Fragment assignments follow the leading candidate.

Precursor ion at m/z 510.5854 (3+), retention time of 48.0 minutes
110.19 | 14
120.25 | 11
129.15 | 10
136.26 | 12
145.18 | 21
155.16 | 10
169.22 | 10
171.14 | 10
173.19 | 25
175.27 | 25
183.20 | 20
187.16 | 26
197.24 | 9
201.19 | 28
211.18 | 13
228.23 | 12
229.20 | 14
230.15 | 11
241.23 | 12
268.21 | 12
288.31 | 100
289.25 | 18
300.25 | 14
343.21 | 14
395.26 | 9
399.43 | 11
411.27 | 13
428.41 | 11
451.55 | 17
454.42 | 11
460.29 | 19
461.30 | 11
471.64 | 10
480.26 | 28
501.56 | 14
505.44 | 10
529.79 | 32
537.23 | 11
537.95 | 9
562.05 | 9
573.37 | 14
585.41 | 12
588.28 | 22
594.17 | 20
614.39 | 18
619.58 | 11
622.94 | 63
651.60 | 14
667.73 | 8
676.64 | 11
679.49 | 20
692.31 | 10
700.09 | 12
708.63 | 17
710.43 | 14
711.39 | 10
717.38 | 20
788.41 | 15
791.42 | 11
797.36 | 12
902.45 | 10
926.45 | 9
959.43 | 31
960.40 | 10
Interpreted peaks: y1 (175.27); y2 (288.31); y4 (588.28); y5 (717.38); y6 (788.41); y7 (902.45); y8 (959.43); y8^2 (480.26); y9^2 (529.79); y11^2 (622.94); y12^2 (679.49); b2 (173.19); b4 (343.21); b2-18 (155.16); b3-18 (268.21); H immonium (110.19); y8 M+1 (960.40)
Interpretation: ATLGEVGNAEHM(+31.99)LR (probable, 90%)
Elemental formula: C62H104N20O23S
Intensity explained: 42%
Bond coverage: 11 of 13
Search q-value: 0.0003
Neutral mass: 1528.734 Da
Stretches of unproven order: A1-T2, H11-M12

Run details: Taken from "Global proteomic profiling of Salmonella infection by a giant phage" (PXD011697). Sample conditions: organism: Salmonella enterica serovar Typhimurium; material: cells; medium: M9CA medium with glucose. Protease for the digest: trypsin. Recorded on Orbitrap Fusion Lumos. Fragments were measured at unit resolution, so match them within 0.5 m/z.